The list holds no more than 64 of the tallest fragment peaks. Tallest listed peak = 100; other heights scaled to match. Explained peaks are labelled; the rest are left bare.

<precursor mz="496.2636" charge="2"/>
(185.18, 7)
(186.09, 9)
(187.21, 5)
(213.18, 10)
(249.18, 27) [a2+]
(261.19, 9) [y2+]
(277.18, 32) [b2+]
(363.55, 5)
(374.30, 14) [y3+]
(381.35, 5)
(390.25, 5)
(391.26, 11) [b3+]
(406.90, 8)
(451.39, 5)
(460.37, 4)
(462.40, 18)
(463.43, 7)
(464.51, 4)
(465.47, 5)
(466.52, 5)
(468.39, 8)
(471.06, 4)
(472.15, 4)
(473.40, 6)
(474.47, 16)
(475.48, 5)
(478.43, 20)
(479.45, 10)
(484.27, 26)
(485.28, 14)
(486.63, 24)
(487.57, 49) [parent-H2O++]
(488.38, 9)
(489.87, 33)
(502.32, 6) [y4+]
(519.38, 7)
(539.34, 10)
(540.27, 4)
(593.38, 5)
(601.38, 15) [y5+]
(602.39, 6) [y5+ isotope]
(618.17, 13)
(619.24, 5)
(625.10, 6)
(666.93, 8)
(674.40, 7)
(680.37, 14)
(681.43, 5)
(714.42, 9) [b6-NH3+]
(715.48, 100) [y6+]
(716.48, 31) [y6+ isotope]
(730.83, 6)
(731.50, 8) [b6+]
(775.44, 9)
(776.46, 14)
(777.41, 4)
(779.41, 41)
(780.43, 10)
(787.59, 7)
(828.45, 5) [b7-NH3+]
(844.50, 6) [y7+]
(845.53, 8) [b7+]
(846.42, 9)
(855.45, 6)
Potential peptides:
- FENVQLNK, 99%
Molecular formula: C44H70N12O14 | Calculated mass: 990.5134 Da | Matched intensity: 41% | Measured neutral mass: 990.513 Da | Residues the ladder does not order: none

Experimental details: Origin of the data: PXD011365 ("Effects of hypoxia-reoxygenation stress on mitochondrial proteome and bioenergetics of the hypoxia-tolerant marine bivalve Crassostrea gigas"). The sample material stems from Magallana gigas. Experimental condition: material: gill mitochondria; extract: phosphoprotein-enriched mitochondrial proteins. Digested with trypsin. Fragment masses are of low resolution, good to about 0.5 m/z.